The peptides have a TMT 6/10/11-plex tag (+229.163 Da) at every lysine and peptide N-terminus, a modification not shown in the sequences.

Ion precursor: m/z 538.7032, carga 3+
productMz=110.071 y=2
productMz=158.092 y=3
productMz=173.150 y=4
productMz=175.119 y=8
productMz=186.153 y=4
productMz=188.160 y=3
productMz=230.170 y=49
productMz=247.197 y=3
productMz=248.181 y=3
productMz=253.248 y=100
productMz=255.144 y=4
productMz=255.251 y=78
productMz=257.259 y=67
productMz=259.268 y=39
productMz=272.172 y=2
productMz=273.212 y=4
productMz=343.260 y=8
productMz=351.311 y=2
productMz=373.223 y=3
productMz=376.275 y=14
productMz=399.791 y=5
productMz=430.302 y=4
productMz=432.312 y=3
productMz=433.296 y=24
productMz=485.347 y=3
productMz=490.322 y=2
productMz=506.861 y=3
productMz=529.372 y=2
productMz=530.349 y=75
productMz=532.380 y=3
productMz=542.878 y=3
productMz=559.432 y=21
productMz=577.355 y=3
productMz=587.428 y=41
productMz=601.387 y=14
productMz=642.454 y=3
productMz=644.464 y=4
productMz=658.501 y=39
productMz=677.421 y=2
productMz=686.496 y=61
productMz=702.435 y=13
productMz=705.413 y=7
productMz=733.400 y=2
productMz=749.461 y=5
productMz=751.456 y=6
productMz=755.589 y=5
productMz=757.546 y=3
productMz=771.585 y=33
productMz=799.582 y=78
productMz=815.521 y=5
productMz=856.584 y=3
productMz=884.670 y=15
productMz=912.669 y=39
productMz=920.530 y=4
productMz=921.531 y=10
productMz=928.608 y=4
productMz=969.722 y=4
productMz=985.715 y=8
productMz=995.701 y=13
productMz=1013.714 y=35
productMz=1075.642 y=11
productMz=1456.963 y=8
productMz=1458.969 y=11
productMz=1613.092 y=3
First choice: KVLITAPGK
Certainty: near certain, 99%
Backbone bonds with an ion: 8 of 8; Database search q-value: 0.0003; Order taken from the database: none
Assignments:
m/z 230.17: whole tag
m/z 376.28: y1
m/z 433.30: y2
m/z 530.35: y3
m/z 542.88: b6^2+
m/z 559.43: a1
m/z 587.43: b1
m/z 601.39: y4
m/z 658.50: a2
m/z 686.50: b2
m/z 702.44: y5
m/z 771.59: a3
m/z 799.58: b3
m/z 815.52: y6
m/z 884.67: a4
m/z 912.67: b4
m/z 928.61: y7
m/z 985.72: a5
m/z 995.70: b5-18
m/z 1013.71: b5

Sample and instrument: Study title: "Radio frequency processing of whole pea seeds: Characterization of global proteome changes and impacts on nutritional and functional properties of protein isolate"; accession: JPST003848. Source organism: Lathyrus oleraceus subsp. oleraceus. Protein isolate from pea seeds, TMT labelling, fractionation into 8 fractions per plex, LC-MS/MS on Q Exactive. Conditions of this sample: material: seed protein isolate. Digestion of the proteins employed trypsin. Data were collected on Q Exactive.